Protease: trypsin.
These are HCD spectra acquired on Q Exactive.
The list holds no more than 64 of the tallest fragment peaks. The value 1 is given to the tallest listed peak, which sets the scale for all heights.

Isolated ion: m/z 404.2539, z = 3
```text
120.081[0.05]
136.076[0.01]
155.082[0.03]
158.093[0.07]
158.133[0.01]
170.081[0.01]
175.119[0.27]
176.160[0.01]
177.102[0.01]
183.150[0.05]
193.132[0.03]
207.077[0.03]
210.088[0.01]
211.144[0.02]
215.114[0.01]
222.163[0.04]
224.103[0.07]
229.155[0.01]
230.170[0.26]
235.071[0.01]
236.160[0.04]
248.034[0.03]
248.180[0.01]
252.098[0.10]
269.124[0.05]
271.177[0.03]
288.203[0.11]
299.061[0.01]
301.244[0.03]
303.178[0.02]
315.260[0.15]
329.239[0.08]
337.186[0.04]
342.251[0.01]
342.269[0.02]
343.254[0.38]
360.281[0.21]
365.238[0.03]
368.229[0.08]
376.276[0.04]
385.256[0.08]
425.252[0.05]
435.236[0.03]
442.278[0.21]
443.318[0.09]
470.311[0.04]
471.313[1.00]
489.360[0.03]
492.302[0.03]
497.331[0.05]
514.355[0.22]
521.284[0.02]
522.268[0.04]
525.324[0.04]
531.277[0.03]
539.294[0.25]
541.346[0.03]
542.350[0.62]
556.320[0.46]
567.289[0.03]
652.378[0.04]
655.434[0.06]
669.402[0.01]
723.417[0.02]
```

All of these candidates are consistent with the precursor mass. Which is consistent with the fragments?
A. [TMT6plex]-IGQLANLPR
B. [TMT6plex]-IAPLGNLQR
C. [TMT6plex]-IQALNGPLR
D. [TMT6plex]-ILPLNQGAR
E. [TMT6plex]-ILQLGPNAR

Candidate C: [TMT6plex]-IQALNGPLR. Matched fragment ions of the b and y series: 4 for A, 3 for B, 11 for C, 3 for D and 2 for E.

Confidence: very high, 99%
Peak identities:
mz,ion
155.082,int(GP)
158.093,y1-NH3
175.119,y1
183.150,int(PL-CO)
193.132,y3^2+
211.144,int(PL)
230.170,intact tag
269.124,int(NGP)
271.177,y2-NH3
288.203,y2
315.260,a1
343.254,b1
368.229,y3-NH3
385.256,y3
425.252,y4-NH3
442.278,y4
443.318,a2
471.313,b2
514.355,a3
525.324,b3-NH3
539.294,y5-NH3
542.350,b3
556.320,y5
652.378,y6-NH3
655.434,b4
669.402,y6
723.417,y7-NH3